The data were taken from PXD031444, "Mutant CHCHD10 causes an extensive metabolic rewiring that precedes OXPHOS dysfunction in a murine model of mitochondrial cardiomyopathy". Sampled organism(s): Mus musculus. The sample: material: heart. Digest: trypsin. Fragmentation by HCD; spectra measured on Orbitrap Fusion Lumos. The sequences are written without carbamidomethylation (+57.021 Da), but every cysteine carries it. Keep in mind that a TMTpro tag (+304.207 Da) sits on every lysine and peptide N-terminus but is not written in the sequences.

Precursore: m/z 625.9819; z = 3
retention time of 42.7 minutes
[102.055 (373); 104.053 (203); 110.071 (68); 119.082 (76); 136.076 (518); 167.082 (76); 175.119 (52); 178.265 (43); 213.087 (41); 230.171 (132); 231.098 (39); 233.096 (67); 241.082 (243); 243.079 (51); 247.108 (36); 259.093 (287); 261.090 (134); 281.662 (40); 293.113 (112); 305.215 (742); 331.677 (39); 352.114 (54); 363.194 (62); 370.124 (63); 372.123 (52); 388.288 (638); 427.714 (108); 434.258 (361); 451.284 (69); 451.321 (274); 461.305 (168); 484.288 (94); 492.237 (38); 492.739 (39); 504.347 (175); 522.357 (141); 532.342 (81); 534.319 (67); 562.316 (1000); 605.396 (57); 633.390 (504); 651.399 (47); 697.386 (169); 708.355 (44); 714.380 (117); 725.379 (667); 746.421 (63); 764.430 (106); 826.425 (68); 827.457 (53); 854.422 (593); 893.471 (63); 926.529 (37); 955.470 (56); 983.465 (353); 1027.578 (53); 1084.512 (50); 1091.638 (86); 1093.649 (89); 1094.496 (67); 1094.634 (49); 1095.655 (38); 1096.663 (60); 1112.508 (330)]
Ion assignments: 562.316 b2, 305.215 intact tag, 725.379 b3, 854.422 b4, 136.076 imm. Y, 633.390 y3, 102.055 imm. E, 434.258 b1, 983.465 b5, 1112.508 b6, 259.093 int. EE, 451.321 y1, 241.082 int. EE-H2O, 104.053 imm. M, 504.347 y2-H2O, 697.386 a3, 522.357 y2, 261.090 int. EM, 293.113 int. YE, 764.430 y4, 826.425 a4, 534.319 a2, 233.096 int. EM-CO, 1094.496 b6-H2O, 893.471 y5, 746.421 y4-H2O, 955.470 a5, 372.123 int. EME(-18.01), 243.079 int. ME(-18.01), 1084.512 a6, 708.355 b3-NH3, 231.098 int. EE-CO
Proposed sequence: EQYEEEME(-18.01)AK, 0.85; or something unlisted, 0.15
Mods: dehydration on E8; Formula: C69[13C]14H128N14[15N]4O28S; Mass error: +1.1 ppm; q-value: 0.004; Protein's organism: Mus musculus; Observed mass: 1874.924 Da; Order taken from the database: none